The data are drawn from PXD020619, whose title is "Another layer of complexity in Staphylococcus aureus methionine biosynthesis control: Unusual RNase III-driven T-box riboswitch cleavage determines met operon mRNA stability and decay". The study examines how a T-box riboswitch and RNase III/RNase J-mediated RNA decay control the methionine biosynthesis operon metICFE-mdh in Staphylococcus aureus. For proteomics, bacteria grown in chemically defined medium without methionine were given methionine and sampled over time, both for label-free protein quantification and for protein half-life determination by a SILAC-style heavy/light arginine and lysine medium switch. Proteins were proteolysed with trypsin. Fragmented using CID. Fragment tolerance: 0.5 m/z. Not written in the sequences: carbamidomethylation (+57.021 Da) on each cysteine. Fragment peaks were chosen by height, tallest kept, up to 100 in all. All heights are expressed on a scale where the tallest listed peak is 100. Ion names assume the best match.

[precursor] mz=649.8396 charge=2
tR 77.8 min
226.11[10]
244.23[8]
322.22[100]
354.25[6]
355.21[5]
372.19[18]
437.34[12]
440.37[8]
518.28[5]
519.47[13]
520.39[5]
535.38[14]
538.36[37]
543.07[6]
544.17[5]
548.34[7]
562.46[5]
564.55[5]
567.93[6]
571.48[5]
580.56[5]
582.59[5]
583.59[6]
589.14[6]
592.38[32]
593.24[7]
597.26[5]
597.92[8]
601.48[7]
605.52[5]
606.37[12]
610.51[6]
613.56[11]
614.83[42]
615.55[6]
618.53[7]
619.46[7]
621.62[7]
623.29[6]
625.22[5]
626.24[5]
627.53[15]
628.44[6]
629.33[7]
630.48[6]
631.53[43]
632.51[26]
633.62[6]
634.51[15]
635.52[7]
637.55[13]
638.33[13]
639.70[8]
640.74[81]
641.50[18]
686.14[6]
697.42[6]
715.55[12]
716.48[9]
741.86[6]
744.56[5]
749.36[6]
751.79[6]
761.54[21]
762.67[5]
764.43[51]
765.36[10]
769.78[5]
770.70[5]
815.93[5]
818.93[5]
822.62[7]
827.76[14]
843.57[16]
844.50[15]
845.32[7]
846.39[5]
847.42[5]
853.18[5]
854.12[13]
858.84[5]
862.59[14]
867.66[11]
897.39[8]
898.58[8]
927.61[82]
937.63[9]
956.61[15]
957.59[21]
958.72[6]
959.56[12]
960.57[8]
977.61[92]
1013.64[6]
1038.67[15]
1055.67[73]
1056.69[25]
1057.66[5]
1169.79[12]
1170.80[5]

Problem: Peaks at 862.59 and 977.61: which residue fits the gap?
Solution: Between the peaks lies a gap of 115.02, matching aspartate (D), for which the residue mass is 115.03.

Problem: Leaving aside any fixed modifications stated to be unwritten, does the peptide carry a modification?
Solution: Nope.

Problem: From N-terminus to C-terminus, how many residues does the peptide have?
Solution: 10 residues long.

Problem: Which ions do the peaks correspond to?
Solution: 322.22 (y2), 437.34 (y3), 538.36 (y4), 764.43 (y6), 927.61 (y7), 1055.67 (y8), 592.38 (y9++), 244.23 (b2), 372.19 (b3), 535.38 (b4), 761.54 (b6), 862.59 (b7), 977.61 (b8), 1038.67 (y8-NH3), 354.25 (b3-H2O), 518.28 (b4-NH3), 744.56 (b6-NH3), 959.56 (b8-H2O), 640.74 (precursor-H2O++), 762.67 (b6 13C), 765.36 (y6 13C), 1056.69 (y8 13C)

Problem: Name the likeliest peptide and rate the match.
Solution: DKQYLITDFR (confidence 99%)

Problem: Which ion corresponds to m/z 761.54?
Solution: It is b6 at m/z 761.54: the first 6 residues (DKQYLI), charge 1+.

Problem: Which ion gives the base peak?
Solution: That's y2 at m/z 322.22, in other words the last 2 residues (FR), charge 1+.

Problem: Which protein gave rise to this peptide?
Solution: Proline dipeptidase (NWMN_1434, A0A0H3KCW8), residues 45 to 54.

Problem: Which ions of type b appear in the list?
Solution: b2, b3, b4, b6, b7 and b8.